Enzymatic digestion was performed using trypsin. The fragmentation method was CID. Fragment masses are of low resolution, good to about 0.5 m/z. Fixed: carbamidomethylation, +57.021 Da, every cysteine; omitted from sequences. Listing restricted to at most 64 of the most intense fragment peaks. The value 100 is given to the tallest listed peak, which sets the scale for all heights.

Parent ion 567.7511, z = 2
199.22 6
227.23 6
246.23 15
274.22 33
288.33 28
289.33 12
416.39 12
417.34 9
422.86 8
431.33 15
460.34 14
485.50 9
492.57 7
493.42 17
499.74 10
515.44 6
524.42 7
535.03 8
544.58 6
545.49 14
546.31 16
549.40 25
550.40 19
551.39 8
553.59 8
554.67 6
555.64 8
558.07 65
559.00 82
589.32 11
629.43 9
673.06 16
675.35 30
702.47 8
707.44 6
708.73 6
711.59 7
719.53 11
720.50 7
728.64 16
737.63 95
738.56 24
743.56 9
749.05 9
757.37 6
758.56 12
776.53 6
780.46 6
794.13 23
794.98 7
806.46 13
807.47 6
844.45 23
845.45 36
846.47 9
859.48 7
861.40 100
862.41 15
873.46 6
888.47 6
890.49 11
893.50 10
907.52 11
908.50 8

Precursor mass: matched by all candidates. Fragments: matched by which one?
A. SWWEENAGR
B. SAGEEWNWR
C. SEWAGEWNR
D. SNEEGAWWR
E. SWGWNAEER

A, sequence SWWEENAGR.

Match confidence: almost certain
Fragment annotation: 861.40 [y7], 559.00 [p-H2O²⁺], 274.22 [b2], 675.35 [y6], 546.31 [y5], 431.33 [y7²⁺], 246.23 [a2], 862.41 [y7 isotope], 460.34 [b3], 589.32 [b4], 524.42 [y8²⁺]